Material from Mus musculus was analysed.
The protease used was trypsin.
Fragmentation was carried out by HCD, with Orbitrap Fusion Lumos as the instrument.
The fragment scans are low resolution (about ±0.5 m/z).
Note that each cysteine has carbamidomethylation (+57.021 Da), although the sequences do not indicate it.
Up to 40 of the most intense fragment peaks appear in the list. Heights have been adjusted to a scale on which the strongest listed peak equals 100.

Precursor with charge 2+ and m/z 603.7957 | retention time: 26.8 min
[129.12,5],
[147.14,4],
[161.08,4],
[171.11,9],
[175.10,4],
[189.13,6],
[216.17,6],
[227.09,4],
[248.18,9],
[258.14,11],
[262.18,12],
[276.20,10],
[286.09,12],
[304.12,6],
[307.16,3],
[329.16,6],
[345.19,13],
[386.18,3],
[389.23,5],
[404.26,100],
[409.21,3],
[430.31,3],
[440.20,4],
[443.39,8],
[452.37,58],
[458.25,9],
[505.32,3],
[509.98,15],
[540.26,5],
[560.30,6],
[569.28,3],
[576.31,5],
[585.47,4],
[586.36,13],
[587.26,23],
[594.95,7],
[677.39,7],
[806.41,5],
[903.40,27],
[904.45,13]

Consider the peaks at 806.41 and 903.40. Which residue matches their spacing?
Gap: 96.99 | Match: proline (P) | Residue mass: 97.05

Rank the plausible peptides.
{"STDPETAKETK": "99%"}

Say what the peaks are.
y1-H2O (129.12); y1 (147.14); a2 (161.08); b2-H2O (171.11); b2 (189.13); y2 (248.18); a3 (276.20); b3-H2O (286.09); b3 (304.12); y8++ (452.37); y4 (505.32); y9++ (509.98); y10++ (560.30); y5 (576.31); precursor-H2O++ (594.95); y6 (677.39); y7 (806.41); y8 (903.40); y8 13C (904.45)

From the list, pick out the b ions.
b2 and b3.

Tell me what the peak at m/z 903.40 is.
The peak at m/z 903.40 is the ion y8, which here means the last 8 residues (PETAKETK), charge 1+.

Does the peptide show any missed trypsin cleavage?
It contains 1, located after K8.